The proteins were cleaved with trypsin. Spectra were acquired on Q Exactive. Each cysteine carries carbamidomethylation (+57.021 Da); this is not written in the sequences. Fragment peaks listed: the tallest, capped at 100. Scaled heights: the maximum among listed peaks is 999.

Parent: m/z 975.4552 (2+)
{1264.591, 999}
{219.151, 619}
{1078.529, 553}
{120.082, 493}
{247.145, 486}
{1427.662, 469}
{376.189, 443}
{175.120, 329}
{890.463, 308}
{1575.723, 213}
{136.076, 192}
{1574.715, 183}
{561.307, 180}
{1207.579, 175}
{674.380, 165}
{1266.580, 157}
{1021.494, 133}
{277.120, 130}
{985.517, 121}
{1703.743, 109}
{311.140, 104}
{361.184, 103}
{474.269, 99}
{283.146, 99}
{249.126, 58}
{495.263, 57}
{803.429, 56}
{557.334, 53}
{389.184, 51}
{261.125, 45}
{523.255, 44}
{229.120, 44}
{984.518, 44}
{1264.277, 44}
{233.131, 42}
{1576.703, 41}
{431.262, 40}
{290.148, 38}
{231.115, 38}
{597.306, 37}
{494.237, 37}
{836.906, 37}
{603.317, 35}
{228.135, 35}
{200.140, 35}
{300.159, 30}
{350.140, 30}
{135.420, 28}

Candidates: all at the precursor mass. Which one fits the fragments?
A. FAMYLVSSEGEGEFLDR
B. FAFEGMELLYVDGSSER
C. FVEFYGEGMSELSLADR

Pick C, FVEFYGEGMSELSLADR. How many b and y ions match? 2 for A, 1 for B and 18 for C.

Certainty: almost certain, 99%
Peak identities: 175.120 is y1, 290.148 is y2, 361.184 is y3, 474.269 is y4, 561.307 is y5, 674.380 is y6, 803.429 is y7, 890.463 is y8, 1021.494 is y9, 1078.529 is y10, 1207.579 is y11, 1264.591 is y12, 1427.662 is y13, 1574.715 is y14, 1703.743 is y15, 247.145 is b2, 376.189 is b3, 523.255 is b4, 219.151 is a2, 495.263 is a4, 229.120 is internal VE, 249.126 is internal EF-28, 277.120 is internal EF, 283.146 is internal FY-28, 300.159 is internal LAD, 311.140 is internal FY, 120.082 is F immonium, 136.076 is Y immonium, 1575.723 is y14 13C